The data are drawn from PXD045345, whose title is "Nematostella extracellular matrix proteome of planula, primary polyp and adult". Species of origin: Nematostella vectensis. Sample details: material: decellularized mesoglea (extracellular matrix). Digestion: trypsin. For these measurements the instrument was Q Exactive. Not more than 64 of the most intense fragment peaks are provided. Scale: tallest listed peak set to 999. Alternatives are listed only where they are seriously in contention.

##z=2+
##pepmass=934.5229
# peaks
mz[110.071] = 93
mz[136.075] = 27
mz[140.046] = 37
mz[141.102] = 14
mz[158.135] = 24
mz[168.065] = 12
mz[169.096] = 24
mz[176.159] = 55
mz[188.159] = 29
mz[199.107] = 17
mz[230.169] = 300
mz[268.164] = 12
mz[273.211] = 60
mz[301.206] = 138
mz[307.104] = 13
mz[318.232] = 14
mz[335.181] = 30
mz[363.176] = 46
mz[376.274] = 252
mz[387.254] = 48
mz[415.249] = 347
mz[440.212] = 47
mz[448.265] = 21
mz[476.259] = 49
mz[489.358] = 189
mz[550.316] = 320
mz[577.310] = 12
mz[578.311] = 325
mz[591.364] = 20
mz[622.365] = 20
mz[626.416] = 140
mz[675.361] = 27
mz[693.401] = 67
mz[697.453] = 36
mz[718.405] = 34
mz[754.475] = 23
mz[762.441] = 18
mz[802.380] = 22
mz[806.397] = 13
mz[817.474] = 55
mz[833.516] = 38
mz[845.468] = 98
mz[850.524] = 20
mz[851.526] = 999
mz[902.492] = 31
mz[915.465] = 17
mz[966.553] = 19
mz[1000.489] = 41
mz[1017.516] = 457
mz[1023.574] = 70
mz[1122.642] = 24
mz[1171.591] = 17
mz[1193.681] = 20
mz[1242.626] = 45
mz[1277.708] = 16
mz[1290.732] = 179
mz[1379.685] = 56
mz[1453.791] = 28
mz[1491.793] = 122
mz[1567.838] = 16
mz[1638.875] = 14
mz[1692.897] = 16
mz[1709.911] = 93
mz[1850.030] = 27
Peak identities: 376.274 is y1 +K(tmt), 489.358 is y2 +L, 626.416 is y3 +H, 697.453 is y4 +A, 754.475 is y5 +G, 851.526 is y6 +P, 966.553 is y7 +D, 1023.574 is y8 +G, 1122.642 is y9 +V, 1193.681 is y10 +A, 1290.732 is y11 +P, 1453.791 is y12 +Y, 1567.838 is y13 +N, 301.206 is b1 +(tmt)-A, 415.249 is b2 +N, 578.311 is b3 +Y, 675.361 is b4 +P, 845.468 is b6 +AV, 902.492 is b7 +G, 1017.516 is b8 +D, 1171.591 is b10 +PG, 1242.626 is b11 +A, 1379.685 is b12 +H, 1000.489 is b8-NH3, 273.211 is a1, 387.254 is a2, 550.316 is a3, 817.474 is a6, 141.102 is internal-PA-CO, 169.096 is internal-PA, 268.164 is internal-PAV, 363.176 is internal-PGAH, 440.212 is internal-PAVGD, 476.259 is internal-PGAHL, 110.071 is immonium H, 136.075 is immonium Y, 230.169 is intact tag
Peptide candidates:
#1 (tmt)-ANYPAVGDPGAHLK(tmt) - 0.99
Modifications: a TMT 6/10/11-plex tag on the N-terminus and a TMT 6/10/11-plex tag on K14 | Formula: C79[13C]8H136N20[15N]2O23 | Monoisotopic mass: 1867.0358 Da | Precursor error: -2.4 ppm | Share of listed intensity explained: 85% | Protein match: H15 domain-containing protein (NEMVEDRAFT_v1g91732, A7RSF3) | Protein positions: 39-52 | Taxon: Nematostella vectensis | Order not shown by the fragments: none